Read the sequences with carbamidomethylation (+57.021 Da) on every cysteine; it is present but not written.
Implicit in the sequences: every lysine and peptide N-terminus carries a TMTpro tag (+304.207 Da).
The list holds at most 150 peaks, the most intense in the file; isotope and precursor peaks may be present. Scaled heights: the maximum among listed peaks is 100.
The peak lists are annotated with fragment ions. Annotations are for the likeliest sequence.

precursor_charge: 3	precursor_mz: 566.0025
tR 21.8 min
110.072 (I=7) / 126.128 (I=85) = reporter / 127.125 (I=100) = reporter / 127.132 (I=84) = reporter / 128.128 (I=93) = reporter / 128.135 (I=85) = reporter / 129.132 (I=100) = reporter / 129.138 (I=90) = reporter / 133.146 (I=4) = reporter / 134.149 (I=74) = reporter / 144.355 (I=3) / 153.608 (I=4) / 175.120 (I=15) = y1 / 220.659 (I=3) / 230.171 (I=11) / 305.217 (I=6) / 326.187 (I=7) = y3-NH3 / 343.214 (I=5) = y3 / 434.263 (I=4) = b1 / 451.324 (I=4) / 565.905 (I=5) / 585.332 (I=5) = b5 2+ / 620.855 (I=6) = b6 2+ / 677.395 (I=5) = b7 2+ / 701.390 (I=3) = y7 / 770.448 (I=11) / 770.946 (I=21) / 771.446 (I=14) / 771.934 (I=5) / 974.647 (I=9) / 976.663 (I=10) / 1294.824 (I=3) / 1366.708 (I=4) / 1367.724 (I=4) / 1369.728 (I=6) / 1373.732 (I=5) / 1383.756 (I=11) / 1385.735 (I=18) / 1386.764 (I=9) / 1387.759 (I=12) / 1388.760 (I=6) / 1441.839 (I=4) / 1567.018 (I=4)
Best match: EKESSAIPAR (confidence 99%)
Mods: only the fixed ones
Intensity explained: 80%
Cleavages seen: 6 of 9
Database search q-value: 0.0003
Protein: GRIP1-associated protein 1 (Gripap1, Q8VD04)

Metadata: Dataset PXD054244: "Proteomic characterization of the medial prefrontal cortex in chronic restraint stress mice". The biological source of the sample is Mus musculus. Conditions of this sample: material: medial prefrontal cortex. Protease used: trypsin. The measurements were made on Orbitrap Fusion Lumos.